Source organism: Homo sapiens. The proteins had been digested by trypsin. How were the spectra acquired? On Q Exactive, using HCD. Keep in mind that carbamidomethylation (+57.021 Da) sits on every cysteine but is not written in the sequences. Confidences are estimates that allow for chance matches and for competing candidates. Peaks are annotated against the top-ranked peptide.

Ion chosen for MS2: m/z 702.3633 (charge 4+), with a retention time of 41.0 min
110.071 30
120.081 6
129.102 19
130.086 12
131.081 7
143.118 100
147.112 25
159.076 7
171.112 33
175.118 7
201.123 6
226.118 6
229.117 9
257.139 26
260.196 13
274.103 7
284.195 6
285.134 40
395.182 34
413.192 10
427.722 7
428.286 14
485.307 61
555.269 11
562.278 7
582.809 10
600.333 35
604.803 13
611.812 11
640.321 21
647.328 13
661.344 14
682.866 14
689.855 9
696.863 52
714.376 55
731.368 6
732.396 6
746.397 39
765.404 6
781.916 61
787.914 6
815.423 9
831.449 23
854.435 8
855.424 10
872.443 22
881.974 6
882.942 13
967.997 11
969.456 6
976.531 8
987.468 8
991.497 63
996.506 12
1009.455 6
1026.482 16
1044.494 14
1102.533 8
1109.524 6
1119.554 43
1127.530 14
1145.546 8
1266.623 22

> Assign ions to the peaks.
110.07 imm H; 129.10 y1-H2O; 130.09 y1-NH3; 131.08 int. TG-CO; 143.12 a2; 147.11 y1; 159.08 int. TG; 171.11 b2; 201.12 int. TV; 226.12 int. GPA; 229.12 int. ID; 260.20 y2; 274.10 int. TGD; 284.20 b3; 427.72 y9-H2O²⁺; 428.29 y4; 485.31 y5; 600.33 y6; 647.33 b12²⁺; 696.86 b13²⁺; 714.38 y7; 746.40 b14²⁺; 781.92 b15²⁺; 815.42 y8; 831.45 b16²⁺; 855.42 y9-NH3; 881.97 b17²⁺; 968.00 b19²⁺; 969.46 y10-H2O; 987.47 y10; 996.51 b20²⁺; 1026.48 y11-H2O; 1044.49 y11; 1127.53 y12-H2O; 1145.55 y12

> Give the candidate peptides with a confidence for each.
GIIDSTVGEHRQVVAVTGDGTNDGPALK (almost certain, 99%)
Likely interfering peptide: HFQPEIQWYR, 2+, precursor 702.35. Ions: 175.12 y1; 285.13 b2; 413.19 b3; 765.40 y5; 991.50 y7; 1119.55 y8; 1266.62 y9